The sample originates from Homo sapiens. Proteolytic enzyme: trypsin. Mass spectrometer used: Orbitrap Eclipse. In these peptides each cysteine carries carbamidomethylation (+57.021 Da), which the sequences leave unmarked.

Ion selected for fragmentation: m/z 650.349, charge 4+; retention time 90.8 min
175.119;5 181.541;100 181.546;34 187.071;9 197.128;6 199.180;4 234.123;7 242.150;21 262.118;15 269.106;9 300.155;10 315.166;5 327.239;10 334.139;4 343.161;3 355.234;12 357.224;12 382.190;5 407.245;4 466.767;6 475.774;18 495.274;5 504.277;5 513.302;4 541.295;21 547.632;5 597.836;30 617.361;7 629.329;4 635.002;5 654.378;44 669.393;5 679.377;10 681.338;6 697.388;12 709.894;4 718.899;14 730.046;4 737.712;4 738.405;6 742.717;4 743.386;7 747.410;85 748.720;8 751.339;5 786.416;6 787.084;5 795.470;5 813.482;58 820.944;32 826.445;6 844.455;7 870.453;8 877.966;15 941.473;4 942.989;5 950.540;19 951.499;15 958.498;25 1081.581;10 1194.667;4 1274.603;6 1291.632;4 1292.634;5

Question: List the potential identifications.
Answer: AGLLGEGVFNFGELLMHPVLESLR
Chance of being right: 99%
Other possibilities: none

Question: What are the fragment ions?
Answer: y1 = 175.119, y4 = 504.277, y5 = 617.361, y7 = 813.482, y7²⁺ = 407.245, y8 = 950.540, y8²⁺ = 475.774, y9 = 1081.581, y10 = 1194.667, y10²⁺ = 597.836, y11²⁺ = 654.378, y12²⁺ = 718.899, y13²⁺ = 747.410, y14²⁺ = 820.944, y14³⁺ = 547.632, y15²⁺ = 877.966, y16²⁺ = 951.499, y20³⁺ = 748.720, y21³⁺ = 786.416, b3 = 242.150, b4 = 355.234, b6 = 541.295, b8 = 697.388, b9 = 844.455, b10 = 958.498, b13 = 1291.632, y3-H2O = 357.224, y7-H2O = 795.470, y8-H2O²⁺ = 466.767, y12-H2O²⁺ = 709.894, y13-H2O²⁺ = 738.405, y16-NH3²⁺ = 942.989, b8-H2O = 679.377, b9-H2O = 826.445, b10-NH3 = 941.473, b13-NH3 = 1274.603, a4 = 327.239, a6 = 513.302, a8 = 669.393, internal GE = 187.071, internal PV = 197.128, internal FN-CO = 234.123, internal FN = 262.118, internal MH = 269.106, internal LGE = 300.155, internal FGE = 334.139, internal GEGV = 343.161, internal LMH = 382.190, internal LLMH = 495.274, b13 M+1 = 1292.634

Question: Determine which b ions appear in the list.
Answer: b3, b4, b6, b8, b9, b10 and b13.